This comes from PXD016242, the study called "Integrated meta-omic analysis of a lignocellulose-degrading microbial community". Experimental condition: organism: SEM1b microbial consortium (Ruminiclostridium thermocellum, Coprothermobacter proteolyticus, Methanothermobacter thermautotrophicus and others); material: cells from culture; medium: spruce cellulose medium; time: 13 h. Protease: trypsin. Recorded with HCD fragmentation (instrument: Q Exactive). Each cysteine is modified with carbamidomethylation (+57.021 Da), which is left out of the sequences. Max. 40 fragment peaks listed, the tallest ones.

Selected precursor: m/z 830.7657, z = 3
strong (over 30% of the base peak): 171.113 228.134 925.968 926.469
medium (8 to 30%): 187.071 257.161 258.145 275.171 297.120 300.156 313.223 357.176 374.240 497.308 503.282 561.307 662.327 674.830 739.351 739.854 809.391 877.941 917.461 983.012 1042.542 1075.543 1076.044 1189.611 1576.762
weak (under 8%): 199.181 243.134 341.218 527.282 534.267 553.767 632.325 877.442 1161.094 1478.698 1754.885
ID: AVGLGELPPTTHQFPEALEEVQK
Confidence: very high
Elemental formula: C112H176N28O36; Calculated monoisotopic mass: 2489.2802 Da; Precursor error: -2.0 ppm; Bond coverage: 12 of 22; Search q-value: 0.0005; From protein: H(2):CoB-CoM heterodisulfide,ferredoxin reductase subunit C (hdrC, O27906); Species: Methanothermobacter thermautotrophicus; Precursor neutral mass: 2489.275 Da; Order not shown by the fragments: A1-V2, G5-E6, P9-Q13, P15-L18, Q22-K23
Matched peaks: 171.11 -> b2 | 187.07 -> int GE | 228.13 -> b3 | 243.13 -> int EL | 257.16 -> y2-H2O | 258.15 -> y2-NH3 | 275.17 -> y2 | 300.16 -> int LGE | 313.22 -> a4 | 341.22 -> b4 | 357.18 -> int EVQ | 374.24 -> y3 | 503.28 -> y4 | 527.28 -> b6 | 534.27 -> int PPTTH | 632.33 -> y5 | 662.33 -> int PPTTHQ | 877.44 -> y15++ | 877.94 -> y15++ isotope | 917.46 -> y16-NH3++ | 925.97 -> y16++ | 926.47 -> y16++ isotope | 1042.54 -> y9 | 1075.54 -> y19++ | 1076.04 -> y19++ isotope | 1189.61 -> y10